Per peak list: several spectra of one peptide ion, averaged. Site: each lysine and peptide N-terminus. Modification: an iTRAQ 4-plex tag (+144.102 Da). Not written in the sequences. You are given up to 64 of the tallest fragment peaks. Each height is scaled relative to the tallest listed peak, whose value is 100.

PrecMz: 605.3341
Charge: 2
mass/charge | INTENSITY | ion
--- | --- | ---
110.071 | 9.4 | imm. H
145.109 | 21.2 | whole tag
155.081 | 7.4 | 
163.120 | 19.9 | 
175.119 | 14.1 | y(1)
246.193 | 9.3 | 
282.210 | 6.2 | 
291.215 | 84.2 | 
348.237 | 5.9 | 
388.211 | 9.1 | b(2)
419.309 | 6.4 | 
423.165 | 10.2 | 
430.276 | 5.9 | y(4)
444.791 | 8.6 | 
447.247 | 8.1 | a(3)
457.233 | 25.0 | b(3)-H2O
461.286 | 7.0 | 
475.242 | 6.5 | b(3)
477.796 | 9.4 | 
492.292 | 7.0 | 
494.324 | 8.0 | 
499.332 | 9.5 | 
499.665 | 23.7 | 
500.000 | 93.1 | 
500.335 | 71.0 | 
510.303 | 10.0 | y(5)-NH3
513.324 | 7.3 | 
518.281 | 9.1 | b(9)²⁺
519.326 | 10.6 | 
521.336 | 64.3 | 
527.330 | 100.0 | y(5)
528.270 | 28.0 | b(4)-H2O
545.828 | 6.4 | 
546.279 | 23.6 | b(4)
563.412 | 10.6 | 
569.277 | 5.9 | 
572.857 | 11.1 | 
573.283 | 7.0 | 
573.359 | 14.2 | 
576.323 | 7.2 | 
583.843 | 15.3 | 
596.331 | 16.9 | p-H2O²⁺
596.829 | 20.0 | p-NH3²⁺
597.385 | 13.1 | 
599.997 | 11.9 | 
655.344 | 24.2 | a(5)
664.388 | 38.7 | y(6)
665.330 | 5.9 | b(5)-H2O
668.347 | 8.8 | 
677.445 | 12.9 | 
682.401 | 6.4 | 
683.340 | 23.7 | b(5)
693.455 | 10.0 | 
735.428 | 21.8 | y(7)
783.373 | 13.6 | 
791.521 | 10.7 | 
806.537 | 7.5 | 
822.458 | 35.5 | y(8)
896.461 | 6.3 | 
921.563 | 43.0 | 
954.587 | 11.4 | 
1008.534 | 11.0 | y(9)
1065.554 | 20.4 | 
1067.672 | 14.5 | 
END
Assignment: GWSAHPGVVR - almost certain, 99%
Mods: only the fixed ones
Cleavages seen: 7 of 9
Order not fixed by the main ion series: G7-V9

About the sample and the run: organism=Plasmodium falciparum. Spectra were acquired by HCD fragmentation.